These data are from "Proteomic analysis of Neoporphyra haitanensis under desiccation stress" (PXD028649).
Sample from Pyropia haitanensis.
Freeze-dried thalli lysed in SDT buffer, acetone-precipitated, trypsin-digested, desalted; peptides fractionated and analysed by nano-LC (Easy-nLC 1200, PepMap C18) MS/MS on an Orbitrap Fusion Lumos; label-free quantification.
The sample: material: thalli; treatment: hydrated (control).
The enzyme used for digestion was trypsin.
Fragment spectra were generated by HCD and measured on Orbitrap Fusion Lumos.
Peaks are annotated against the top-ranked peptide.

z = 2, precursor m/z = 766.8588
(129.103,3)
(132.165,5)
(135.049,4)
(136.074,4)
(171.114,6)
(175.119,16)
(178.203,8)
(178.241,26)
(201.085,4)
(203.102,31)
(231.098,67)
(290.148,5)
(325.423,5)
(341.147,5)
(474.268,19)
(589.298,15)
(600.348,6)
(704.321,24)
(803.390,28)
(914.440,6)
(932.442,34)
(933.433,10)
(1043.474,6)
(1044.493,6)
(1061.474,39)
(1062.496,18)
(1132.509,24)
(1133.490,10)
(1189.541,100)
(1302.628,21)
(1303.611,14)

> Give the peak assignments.
y11 1189.541
b2 231.098
y9 1061.474
y8 932.442
a2 203.102
y7 803.390
y6 704.321
y10 1132.509
y12 1302.628
y4 474.268
y1 175.119
y5 589.298
internal IG 171.114
y9-H2O 1043.474
y2 290.148
internal AE 201.085

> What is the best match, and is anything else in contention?
TEIGAEEVDDALDR
Probability: 0.99

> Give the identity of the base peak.
That peak, m/z 1189.541, is y11: the last 11 residues (GAEEVDDALDR), charge 1+.

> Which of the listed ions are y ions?
y1, y2, y4, y5, y6, y7, y8, y9, y10, y11 and y12.

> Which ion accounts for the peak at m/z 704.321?
m/z 704.321 represents y6, namely the last 6 residues (DDALDR), charge 1+.